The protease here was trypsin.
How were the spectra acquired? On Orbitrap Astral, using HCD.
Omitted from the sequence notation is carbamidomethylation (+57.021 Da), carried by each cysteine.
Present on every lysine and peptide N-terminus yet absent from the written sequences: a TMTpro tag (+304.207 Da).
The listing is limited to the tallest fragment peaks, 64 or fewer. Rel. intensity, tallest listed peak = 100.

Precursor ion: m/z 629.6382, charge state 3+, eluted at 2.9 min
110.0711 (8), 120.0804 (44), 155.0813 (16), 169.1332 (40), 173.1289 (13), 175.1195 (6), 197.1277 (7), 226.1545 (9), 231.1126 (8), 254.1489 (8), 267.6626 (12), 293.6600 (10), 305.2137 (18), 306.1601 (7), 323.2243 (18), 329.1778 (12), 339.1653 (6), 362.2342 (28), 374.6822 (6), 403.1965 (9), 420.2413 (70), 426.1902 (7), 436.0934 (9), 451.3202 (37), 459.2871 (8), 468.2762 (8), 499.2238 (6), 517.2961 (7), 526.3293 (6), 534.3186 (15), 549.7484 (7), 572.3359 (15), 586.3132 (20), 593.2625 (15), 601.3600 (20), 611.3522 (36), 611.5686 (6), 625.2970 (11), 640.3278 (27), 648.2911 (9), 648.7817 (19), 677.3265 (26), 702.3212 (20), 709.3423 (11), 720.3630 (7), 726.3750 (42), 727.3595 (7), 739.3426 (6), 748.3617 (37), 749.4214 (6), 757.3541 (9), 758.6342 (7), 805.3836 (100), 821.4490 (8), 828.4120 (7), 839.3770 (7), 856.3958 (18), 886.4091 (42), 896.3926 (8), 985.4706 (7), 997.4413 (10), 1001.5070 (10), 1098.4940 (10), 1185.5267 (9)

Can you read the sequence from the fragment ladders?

With m/z 629.6382 and charge 3+, the precursor has a neutral mass of 1885.893 Da.

y ions: C-terminus first, starting mass water plus a proton (19.018):
y1 451.3202: +432.3024 = K(+304.21)
y2 611.3522: +160.0320 = C(+57.02)
y3 726.3750: +115.0228 = D
y4 886.4091: +160.0341 = C(+57.02)
y5 985.4706: +99.0615 = V
Delta (MH+ - last y): 901.43 = residues not identified by this step

b ladder as read from the N-terminus, with a proton (1.007) as the base:
b1 420.2413: +419.2340 = D with the terminal +304.21
b2 517.2961: +97.0548 = P
b3 677.3265: +160.0304 = C(+57.02)
b4 748.3617: +71.0352 = A
b5 805.3836: +57.0219 = G
b7 1001.5070: +196.1234 = a gap that could be P + V

b 805.3836 plus y 985.4706 differs from the neutral mass plus two protons by 97.05 = P

It matches DPCAGPVCDCK, which is 1885.898 Da by calculation.

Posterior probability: 99%
Identified fragments: 155.0813 -> int GP, 169.1332 -> int PV-CO, 197.1277 -> int PV, 254.1489 -> int GPV, 305.2137 -> whole tag, 420.2413 -> b1, 436.0934 -> int CDC, 451.3202 -> y1, 517.2961 -> b2, 611.3522 -> y2, 677.3265 -> b3, 709.3423 -> y3-NH3, 720.3630 -> a4, 726.3750 -> y3, 748.3617 -> b4, 805.3836 -> b5, 886.4091 -> y4, 985.4706 -> y5, 1001.5070 -> b7
Looks chimeric with: YGDSEFTVQSTTGHCVHMR (4+), giving 175.1195 -> y1, 306.1601 -> y2, 640.3278 -> b3, 702.3212 -> y5, 727.3595 -> b4, 839.3770 -> y6, 856.3958 -> b5, 896.3926 -> y7, 997.4413 -> y8, 1098.4940 -> y9, 1185.5267 -> y10